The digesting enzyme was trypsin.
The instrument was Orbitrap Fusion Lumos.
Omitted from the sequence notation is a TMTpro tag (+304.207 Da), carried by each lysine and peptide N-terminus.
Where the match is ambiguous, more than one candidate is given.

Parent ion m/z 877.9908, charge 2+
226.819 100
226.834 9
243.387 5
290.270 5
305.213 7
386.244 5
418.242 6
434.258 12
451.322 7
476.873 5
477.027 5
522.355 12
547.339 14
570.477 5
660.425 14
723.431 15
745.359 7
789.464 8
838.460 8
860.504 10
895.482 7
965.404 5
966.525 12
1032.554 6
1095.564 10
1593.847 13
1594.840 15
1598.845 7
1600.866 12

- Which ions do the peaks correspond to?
  305.21 (intact tag); 434.26 (b1); 451.32 (y1); 522.36 (y2); 547.34 (b2); 660.43 (b3); 723.43 (y4); 789.46 (b4); 838.46 (y5); 860.50 (b5); 895.48 (y6); 966.53 (y7); 1032.55 (b7); 1095.56 (y8)

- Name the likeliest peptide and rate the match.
  ELIEAGN[Deamidated]SNAK - 99%

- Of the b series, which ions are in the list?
  b1, b2, b3, b4, b5 and b7.

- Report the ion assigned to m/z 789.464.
  Ion b4 is the peak at m/z 789.464: the first 4 residues (ELIE), charge 1+.

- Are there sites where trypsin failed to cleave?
  No.